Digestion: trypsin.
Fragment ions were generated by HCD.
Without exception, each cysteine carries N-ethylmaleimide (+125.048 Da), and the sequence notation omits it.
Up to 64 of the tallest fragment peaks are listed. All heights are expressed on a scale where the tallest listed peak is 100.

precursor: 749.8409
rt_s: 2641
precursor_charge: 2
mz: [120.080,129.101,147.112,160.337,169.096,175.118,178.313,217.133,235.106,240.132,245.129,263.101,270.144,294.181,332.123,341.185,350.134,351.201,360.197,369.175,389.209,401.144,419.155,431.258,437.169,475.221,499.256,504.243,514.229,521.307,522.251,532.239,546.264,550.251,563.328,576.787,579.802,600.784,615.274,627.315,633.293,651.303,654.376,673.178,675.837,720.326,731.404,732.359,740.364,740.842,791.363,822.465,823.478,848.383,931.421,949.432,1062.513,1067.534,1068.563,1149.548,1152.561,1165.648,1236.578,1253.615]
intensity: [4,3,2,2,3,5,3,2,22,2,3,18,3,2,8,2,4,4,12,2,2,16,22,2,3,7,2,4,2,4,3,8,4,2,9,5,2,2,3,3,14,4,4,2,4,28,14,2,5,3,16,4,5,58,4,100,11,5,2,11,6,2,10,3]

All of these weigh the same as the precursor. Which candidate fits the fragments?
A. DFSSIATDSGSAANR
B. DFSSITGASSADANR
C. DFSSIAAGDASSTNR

The answer is DFSSITGASSADANR, option B.

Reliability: high, 99%
Fragment annotation: 949.432 = y10, 848.383 = y9, 720.326 = y7, 235.106 = a2, 419.155 = b4-H2O, 263.101 = b2, 791.363 = y8, 633.293 = y6, 360.197 = y3, 1062.513 = y11, 1149.548 = y12, 1236.578 = y13, 332.123 = b3-H2O, 532.239 = b5-H2O, 475.221 = y4, 175.118 = y1, 546.264 = y5, 931.421 = y10-H2O, 120.080 = imm(F), 350.134 = b3, 651.303 = b6, 522.251 = a5, 740.842 = precursor-H2O^2, 437.169 = b4, 550.251 = b5